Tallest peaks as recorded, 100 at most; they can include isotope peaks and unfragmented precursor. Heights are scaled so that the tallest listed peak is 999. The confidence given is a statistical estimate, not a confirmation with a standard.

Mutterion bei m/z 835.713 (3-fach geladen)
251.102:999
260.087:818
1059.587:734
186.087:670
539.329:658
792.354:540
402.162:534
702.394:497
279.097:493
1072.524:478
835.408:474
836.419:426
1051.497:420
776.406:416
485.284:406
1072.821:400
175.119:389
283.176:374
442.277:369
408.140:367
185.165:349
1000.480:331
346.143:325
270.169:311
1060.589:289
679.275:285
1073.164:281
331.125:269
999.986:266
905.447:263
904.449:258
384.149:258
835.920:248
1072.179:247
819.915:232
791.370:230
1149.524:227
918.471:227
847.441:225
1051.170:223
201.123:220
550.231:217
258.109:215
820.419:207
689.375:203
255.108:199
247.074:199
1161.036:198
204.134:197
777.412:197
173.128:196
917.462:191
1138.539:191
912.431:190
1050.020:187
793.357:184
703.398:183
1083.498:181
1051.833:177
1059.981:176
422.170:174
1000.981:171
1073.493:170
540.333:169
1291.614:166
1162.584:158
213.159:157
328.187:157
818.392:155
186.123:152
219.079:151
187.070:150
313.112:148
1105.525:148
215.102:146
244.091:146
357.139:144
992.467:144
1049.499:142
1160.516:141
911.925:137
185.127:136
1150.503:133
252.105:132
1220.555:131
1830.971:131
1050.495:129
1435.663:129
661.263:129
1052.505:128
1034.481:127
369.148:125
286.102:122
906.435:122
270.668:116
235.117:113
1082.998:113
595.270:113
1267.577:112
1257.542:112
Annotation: 204.134 = y2 +GK, 422.170 = y4 +CD, 550.231 = y5 +Q, 679.275 = y6 +Q[Deamidated], 792.354 = y7 +L, 905.447 = y8 +I, 1034.481 = y9 +E, 1149.524 = y10 +D, 1220.555 = y11 +A, 1059.981 = y19^2, 1160.516 = y21^2 +SN, 186.087 = b2 +NA, 1083.498 = b10, 186.123 = y2-H2O, 661.263 = y6-H2O, 255.108 = b3-H2O, 369.148 = b4-H2O, 1267.577 = b12-H2O, 793.357 = y7 iso1
Interpretation: NASNPLAHYDTTADEILQ[Deamidated]QCDGK [0.95]
Modifications: deamidation on Q18 | Formula: C104H161N29O41S | Intensity explained: 17% | Taxon: Homo sapiens | Order taken from the database: N1-A2, S3-N4, P5-D10, C20-D21, G22-K23

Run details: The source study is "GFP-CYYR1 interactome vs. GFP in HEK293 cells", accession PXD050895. The sample is from Homo sapiens. Conditions of this sample: strain: HEK293; material: cell lysate; extract: GFP-Trap affinity pull-down. Cleaved with trypsin. Measured on Q Exactive HF-X (HCD).